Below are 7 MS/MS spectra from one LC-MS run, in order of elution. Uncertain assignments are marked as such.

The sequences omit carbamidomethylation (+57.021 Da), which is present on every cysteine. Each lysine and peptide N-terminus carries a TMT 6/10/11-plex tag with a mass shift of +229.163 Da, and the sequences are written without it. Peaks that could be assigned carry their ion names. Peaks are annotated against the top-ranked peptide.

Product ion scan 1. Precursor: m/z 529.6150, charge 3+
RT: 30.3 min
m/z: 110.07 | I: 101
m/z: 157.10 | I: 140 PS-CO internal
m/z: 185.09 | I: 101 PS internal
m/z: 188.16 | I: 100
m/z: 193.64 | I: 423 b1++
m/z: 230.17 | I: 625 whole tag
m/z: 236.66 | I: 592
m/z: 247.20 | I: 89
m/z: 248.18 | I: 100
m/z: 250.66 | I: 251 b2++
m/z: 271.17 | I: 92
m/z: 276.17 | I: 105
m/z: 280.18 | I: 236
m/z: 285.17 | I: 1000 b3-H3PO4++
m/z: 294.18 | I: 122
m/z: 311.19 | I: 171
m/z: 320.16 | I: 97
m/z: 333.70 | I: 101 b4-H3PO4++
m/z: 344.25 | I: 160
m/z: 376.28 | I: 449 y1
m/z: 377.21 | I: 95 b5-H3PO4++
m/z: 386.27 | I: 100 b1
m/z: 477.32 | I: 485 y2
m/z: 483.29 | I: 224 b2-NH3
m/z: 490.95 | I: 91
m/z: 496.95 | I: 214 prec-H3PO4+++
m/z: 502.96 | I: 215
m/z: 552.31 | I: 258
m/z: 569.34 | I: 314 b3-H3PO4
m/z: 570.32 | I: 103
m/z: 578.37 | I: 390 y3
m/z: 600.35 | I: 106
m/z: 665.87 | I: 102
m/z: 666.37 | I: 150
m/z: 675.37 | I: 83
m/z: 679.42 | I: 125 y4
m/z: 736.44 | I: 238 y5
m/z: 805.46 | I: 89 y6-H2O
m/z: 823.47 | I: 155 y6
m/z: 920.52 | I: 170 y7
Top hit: RNS(ph)PSGTTTK 0.99

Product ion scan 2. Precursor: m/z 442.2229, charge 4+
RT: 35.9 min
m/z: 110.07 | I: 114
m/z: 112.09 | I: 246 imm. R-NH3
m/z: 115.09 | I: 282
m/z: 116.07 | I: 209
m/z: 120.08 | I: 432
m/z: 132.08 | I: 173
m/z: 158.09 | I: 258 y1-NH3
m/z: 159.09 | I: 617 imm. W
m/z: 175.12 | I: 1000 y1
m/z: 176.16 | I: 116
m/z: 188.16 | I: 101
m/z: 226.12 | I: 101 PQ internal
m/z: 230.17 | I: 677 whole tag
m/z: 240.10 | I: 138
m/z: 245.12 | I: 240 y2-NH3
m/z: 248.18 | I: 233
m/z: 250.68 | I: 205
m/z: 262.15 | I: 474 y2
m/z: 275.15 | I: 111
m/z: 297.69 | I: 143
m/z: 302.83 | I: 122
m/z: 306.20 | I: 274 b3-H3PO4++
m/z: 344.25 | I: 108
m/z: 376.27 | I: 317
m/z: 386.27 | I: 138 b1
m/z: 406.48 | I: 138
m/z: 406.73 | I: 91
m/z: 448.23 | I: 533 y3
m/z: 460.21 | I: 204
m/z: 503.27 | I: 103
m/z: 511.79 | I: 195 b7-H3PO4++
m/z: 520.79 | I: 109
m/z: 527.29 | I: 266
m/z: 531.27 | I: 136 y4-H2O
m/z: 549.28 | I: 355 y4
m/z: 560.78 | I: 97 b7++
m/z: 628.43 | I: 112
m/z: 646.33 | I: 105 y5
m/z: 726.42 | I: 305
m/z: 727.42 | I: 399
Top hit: RRS(ph)PQEGPTWSR 0.99

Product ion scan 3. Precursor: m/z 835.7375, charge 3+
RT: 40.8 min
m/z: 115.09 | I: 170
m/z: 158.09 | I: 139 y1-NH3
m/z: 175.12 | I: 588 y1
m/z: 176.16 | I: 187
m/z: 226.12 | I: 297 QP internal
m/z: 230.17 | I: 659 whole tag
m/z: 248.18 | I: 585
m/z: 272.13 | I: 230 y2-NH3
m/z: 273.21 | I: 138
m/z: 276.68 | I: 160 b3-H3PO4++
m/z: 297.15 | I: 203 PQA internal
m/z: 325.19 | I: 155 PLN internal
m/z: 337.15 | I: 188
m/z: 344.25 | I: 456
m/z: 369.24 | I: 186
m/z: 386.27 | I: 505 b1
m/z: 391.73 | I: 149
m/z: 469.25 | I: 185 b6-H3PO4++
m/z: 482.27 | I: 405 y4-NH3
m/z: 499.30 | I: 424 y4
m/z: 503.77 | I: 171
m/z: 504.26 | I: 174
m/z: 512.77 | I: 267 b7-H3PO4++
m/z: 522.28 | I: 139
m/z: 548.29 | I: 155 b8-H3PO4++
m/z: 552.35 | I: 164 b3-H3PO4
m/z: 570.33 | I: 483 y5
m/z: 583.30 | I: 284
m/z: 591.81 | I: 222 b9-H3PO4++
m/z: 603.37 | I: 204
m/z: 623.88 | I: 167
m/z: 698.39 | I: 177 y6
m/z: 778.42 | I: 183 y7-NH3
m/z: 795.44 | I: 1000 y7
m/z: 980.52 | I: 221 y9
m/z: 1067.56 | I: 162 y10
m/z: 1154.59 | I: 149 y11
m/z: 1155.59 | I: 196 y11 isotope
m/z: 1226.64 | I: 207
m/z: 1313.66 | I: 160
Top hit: RPS(ph)QEQSASASSGQPQAPLNR 0.98

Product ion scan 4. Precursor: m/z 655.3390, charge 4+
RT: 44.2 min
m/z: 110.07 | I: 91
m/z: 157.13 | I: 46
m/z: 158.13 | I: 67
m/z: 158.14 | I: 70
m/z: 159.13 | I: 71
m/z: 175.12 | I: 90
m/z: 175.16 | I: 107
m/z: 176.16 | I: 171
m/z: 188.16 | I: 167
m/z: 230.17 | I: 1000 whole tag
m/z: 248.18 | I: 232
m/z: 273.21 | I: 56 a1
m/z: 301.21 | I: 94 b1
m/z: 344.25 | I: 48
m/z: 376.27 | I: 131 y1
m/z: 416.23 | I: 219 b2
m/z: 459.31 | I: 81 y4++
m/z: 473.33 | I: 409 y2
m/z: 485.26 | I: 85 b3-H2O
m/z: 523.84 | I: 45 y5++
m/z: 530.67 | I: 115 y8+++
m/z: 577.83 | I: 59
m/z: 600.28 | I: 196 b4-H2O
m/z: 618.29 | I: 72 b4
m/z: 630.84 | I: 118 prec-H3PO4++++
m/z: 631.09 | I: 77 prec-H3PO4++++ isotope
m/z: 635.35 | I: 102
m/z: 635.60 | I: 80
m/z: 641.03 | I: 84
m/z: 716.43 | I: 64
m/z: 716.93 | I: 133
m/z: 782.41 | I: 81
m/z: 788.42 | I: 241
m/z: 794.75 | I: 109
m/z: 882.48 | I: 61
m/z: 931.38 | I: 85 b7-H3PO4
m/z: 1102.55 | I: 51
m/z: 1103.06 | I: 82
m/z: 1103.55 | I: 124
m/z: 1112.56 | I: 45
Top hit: ADSDS(ph)EDKGEESKPK 0.60; ADS(ph)DSEDKGEESKPK 0.40
Too few site-determining ions to place the modification firmly.

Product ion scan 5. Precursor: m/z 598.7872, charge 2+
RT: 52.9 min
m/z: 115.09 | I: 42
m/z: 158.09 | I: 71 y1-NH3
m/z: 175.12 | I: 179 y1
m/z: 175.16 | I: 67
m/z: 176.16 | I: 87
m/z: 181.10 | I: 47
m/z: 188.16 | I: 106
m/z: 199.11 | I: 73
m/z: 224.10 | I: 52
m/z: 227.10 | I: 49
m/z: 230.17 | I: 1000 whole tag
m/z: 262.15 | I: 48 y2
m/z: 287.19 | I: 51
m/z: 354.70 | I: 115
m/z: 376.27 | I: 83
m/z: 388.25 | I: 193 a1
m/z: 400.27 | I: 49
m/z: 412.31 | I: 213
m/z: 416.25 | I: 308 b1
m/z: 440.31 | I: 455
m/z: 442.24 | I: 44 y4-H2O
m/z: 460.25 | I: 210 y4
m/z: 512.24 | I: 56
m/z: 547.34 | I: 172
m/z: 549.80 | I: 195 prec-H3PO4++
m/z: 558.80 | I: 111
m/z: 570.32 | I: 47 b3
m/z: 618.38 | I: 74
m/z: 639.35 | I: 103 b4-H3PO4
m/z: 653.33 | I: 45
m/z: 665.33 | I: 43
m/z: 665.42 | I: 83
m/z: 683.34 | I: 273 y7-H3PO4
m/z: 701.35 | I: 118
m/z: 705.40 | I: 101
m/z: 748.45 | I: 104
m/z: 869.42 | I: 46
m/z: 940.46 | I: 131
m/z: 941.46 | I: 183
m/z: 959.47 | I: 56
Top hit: WPGS(ph)PTSR 0.98

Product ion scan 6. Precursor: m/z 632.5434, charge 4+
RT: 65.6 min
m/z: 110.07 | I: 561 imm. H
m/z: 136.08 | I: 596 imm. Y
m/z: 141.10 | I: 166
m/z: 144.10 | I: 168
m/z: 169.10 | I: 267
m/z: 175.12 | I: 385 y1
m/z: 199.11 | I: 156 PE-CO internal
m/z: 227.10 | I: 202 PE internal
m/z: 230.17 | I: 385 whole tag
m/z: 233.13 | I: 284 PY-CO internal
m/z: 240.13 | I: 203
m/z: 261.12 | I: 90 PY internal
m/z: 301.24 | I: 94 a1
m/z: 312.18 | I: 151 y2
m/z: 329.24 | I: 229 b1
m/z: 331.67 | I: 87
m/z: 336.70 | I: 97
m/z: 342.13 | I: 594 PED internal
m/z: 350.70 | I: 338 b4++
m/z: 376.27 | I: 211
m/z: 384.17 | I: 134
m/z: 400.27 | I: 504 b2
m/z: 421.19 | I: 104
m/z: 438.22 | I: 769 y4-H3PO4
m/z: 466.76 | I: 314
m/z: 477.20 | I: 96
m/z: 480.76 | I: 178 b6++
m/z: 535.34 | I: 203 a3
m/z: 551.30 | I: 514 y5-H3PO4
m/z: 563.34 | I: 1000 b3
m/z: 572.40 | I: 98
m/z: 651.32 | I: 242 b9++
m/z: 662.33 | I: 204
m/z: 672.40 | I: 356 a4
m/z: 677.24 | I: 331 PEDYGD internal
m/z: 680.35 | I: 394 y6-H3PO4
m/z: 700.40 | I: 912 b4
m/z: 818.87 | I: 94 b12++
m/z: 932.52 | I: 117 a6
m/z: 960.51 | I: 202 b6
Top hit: VAYHPYPEDYGDIEIGS(ph)HR 0.99

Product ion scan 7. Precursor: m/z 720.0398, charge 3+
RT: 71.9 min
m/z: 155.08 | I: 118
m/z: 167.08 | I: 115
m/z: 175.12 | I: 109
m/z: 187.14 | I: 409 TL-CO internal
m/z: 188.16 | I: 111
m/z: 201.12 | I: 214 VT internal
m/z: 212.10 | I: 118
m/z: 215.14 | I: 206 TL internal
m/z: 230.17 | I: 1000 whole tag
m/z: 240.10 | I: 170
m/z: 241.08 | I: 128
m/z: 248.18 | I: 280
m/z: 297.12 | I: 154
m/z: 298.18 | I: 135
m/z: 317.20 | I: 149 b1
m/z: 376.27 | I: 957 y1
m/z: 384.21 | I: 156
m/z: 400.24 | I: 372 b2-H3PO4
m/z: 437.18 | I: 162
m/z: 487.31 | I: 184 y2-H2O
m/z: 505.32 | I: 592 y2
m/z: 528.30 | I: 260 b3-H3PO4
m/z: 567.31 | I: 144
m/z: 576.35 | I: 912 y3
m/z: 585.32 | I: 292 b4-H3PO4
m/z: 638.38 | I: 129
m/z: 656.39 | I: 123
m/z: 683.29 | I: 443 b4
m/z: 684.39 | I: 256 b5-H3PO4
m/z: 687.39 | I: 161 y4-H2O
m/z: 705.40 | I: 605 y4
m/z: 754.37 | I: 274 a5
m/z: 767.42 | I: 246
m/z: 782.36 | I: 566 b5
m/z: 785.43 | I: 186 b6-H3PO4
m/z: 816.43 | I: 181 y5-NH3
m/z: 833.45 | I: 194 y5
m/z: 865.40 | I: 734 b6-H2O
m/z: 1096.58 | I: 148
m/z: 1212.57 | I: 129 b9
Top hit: ST(ph)QGVTLTDLQEAEK 0.95

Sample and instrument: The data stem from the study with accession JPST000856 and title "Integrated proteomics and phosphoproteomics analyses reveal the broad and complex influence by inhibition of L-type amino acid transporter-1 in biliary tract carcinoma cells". Sample from Homo sapiens. Experimental condition: strain: KKU-213; material: biliary tract cancer cells; extract: IMAC phosphopeptide enrichment. The protease used was trypsin. Note that the instrument was Q Exactive.